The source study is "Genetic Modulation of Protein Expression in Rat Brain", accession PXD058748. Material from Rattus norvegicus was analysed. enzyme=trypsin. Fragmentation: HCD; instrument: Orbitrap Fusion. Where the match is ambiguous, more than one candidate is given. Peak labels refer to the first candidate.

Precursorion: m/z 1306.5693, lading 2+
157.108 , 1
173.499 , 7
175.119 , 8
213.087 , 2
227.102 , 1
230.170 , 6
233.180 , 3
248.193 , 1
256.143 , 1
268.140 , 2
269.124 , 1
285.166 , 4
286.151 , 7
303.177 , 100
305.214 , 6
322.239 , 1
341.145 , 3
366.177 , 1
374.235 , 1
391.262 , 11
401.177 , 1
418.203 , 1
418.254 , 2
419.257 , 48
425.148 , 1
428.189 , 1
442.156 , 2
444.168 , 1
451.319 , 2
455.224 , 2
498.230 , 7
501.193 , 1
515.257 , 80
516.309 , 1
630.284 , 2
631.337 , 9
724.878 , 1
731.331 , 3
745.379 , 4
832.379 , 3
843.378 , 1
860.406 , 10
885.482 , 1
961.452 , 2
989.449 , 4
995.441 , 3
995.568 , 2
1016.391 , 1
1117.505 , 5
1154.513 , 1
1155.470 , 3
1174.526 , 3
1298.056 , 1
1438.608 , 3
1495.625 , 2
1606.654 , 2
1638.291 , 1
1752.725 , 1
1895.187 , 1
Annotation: y1-H2O 157.11, y1 175.12, internal-PD 213.09, y2-H2O 285.17, y2-NH3 286.15, y2 303.18, tag ion 305.21, internal-PDQ 341.15, a1 391.26, y3-NH3 401.18, y3 418.20, b1 419.26, internal-C(cam)YT 425.15, internal-PDND 442.16, internal-PWC(cam) 444.17, y4-NH3 498.23, internal-GPWC(cam) 501.19, y4 515.26, b2 516.31, y5 630.28, b3 631.34, y6 731.33, b4 745.38, y7 832.38, b5-NH3 843.38, b5 860.41, a6 961.45, b6 989.45, y8 995.44, b7 1117.51, y9 1155.47, b8 1174.53, p-NH3²⁺ 1298.06, y11 1438.61, y12 1495.63, y13-NH3 1606.65, y14 1752.73
Best hit: (tmtpro)-NPDNDEQGPWC(cam)YTTDPDQR
Posterior probability: 99%
Competing matches: n/a
Formula: C103[13C]7H159N29[15N]2O41S
Bonds covered: 17 of 18
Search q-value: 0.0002
Protein match: Plasminogen (Plg, Q01177)
Protein positions: 154-172
Taxon: Rattus norvegicus
Observed mass: 2611.124 Da
Residues the ladder does not order: P9-W10